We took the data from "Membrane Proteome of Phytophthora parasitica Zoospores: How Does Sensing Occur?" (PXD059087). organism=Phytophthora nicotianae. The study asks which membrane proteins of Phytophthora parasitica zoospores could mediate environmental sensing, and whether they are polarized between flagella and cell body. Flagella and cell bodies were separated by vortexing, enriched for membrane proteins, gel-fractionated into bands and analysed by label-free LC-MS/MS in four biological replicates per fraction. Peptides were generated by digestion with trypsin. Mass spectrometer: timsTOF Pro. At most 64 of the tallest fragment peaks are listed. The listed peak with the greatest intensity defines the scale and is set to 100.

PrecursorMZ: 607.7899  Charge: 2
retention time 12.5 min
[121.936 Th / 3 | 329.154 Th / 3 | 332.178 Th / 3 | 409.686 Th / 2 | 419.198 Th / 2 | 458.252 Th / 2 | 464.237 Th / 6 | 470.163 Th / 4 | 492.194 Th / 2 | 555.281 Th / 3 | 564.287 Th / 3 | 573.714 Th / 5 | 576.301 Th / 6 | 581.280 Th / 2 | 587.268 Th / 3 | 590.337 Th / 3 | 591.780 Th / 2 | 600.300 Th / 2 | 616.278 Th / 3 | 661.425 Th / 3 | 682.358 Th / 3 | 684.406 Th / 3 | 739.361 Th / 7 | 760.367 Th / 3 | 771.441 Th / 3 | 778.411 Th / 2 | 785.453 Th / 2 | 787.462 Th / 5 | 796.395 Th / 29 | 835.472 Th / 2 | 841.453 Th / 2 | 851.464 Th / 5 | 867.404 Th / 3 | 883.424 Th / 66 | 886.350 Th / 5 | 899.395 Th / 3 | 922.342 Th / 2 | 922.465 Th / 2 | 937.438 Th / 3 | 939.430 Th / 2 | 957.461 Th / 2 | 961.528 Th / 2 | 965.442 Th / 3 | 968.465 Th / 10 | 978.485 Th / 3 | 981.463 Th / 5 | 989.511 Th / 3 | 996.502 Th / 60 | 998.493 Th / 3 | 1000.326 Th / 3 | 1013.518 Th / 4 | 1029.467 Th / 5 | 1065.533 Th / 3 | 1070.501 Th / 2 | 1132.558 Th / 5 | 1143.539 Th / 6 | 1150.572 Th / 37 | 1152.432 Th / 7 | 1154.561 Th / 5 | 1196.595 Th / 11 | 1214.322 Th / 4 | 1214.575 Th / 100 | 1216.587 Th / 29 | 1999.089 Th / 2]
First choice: AM(+15.99)LSGQFTESK, probability 0.99
PTMs: oxidation on M2
Mass error: +0.3 ppm
Explained intensity: 53%
Backbone bonds with an ion: 6 of 10
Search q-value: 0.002
From protein: Elongin-C (AM587_10006653, W2IR84)
Observed mass: 1213.565 Da
Residues the ladder does not order: Q6-F7, T8-K11
Annotation: 419.198 (b(4)) | 464.237 (y(4)) | 739.361 (y(6)) | 796.395 (y(7)) | 883.424 (y(8)) | 978.485 (y(9)-H2O) | 996.502 (y(9)) | 1143.539 (y(10)) | 1214.575 (parent)